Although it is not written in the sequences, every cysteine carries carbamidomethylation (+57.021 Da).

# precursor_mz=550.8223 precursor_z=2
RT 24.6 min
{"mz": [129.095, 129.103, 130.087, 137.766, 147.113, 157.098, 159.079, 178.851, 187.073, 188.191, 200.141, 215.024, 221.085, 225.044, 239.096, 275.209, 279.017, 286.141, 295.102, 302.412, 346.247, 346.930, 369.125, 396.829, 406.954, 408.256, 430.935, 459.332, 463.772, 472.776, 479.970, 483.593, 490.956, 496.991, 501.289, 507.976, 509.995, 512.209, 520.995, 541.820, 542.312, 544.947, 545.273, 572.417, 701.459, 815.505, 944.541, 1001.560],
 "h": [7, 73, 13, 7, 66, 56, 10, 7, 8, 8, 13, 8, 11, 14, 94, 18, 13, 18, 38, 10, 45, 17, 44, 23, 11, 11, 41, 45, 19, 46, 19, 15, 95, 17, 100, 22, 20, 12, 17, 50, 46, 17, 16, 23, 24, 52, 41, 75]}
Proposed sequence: VGENEIIAKK
Assignment confidence: 0.99
Could also be: none close
Formula: C48H85N13O16
Precursor mass error: +5.7 ppm
Protein match: U6 snRNA (guanine-N(2))-methyltransferase THUMPD2 (THUMPD2, Q9BTF0)
Location: 137-146
Organism: Homo sapiens
Observed mass: 1099.630 Da
Residues whose order the peaks leave open: none
Peaks accounted for:
ion	m/z
y9²⁺	501.29
y9	1001.56
a2	129.10
y1	147.11
b2	157.10
y7	815.51
prec-H2O²⁺	541.82
prec-NH3²⁺	542.31
y8²⁺	472.78
y3	346.25
y4	459.33
y8	944.54
y6	701.46
y5	572.42
y8-H2O²⁺	463.77
y2	275.21
b3	286.14
int AK	200.14
y1-NH3	130.09
y7²⁺	408.26
int GE-CO	159.08
int GE	187.07

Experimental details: The specimen is from Homo sapiens. The peptides come from proteins digested with trypsin. How were the ions fragmented? By HCD.